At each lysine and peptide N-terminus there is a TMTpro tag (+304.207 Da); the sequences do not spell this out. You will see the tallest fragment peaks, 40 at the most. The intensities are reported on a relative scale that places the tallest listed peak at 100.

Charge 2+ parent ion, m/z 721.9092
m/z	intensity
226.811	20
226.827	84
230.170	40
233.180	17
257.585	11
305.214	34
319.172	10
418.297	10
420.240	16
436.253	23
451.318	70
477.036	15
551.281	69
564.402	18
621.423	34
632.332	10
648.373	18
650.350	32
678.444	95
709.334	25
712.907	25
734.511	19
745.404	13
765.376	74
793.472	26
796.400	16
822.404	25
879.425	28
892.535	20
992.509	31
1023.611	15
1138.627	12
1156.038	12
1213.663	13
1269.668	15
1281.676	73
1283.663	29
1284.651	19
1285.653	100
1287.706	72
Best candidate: MDVN(+0.98)GGIK - 0.99
Modifications: deamidation on N4 | Elemental formula: C50[13C]14H109N11[15N]4O19S | Calculated mass: 1441.8096 Da | Matched intensity: 48% | Taxon: Bdellovibrio bacteriovorus | Measured neutral mass: 1441.804 Da | Order taken from the database: none
Assignments: tag ion at 305.214, b1 at 436.253, y1 at 451.318, b2 at 551.281, y2 at 564.402, y3 at 621.423, b3-H2O at 632.332, b3 at 650.350, y4 at 678.444, prec-H2O(2+) at 712.907, b4 at 765.376, y5 at 793.472, b5 at 822.404, b6 at 879.425, y6 at 892.535, b7 at 992.509

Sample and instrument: Proteins were cut into peptides with trypsin. The instrument was Orbitrap Fusion Lumos.